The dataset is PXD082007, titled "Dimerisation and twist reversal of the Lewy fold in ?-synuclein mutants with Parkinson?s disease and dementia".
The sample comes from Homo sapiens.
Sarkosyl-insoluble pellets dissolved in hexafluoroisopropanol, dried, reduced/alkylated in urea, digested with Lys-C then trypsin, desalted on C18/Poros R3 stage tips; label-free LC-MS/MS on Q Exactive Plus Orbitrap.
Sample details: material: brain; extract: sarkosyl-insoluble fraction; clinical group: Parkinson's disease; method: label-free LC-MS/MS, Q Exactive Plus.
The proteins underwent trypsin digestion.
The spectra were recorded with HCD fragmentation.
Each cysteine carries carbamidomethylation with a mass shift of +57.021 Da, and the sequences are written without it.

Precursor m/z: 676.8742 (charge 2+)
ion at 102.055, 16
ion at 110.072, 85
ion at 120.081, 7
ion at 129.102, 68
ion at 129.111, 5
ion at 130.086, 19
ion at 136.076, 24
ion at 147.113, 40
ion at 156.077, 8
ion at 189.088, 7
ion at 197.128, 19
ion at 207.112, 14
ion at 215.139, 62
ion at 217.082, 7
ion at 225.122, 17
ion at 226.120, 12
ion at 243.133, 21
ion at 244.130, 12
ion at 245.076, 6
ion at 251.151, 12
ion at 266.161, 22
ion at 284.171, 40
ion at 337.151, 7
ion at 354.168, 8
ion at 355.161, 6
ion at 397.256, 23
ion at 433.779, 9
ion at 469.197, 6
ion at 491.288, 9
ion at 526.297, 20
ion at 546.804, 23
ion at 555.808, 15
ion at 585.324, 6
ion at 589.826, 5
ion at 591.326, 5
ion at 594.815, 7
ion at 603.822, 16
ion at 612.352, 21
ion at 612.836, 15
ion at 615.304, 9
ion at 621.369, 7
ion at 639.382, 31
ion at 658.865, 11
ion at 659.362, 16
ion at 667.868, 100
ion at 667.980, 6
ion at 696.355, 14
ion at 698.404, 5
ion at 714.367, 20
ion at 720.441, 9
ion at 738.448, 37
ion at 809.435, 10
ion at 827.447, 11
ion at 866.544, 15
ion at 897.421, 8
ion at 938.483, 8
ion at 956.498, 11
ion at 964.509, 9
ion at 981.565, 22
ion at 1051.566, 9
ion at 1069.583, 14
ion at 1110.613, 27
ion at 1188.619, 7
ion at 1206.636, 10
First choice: ELEDKVIELHK
Est. probability: 99%
PTMs: none | Calculated mass: 1351.7347 Da | Intensity explained: 83% | Backbone bonds with an ion: 10 of 10 | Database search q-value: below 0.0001 | Protein: Band 4.1-like protein 3 (EPB41L3, Q9Y2J2) | Neutral mass: 1351.734 Da
Matched peaks: y1 (147.113) | y2 (284.171) | y3 (397.256) | y4 (526.297) | y5 (639.382) | y6 (738.448) | y7 (866.544) | y7^2 (433.779) | y8 (981.565) | y8^2 (491.288) | y9 (1110.613) | y9^2 (555.808) | y10^2 (612.352) | b2 (243.133) | b5 (615.304) | b6 (714.367) | b7 (827.447) | b8 (956.498) | b9 (1069.583) | b10 (1206.636) | b10^2 (603.822) | y1-H2O (129.102) | y1-NH3 (130.086) | y2-H2O (266.161) | y5-H2O (621.369) | y6-H2O (720.441) | y9-H2O^2 (546.804) | b2-H2O (225.122) | b3-H2O (354.168) | b4-H2O (469.197) | b6-H2O (696.355) | b7-H2O (809.435) | b8-H2O (938.483) | b9-H2O (1051.566) | b10-H2O (1188.619) | b10-H2O^2 (594.815) | a1 (102.055) | a2 (215.139) | precursor-H2O^2 (667.868) | int. ED-CO (217.082) | int. DK (244.130) | int. ED (245.076) | int. LH (251.151) | immonium H (110.072)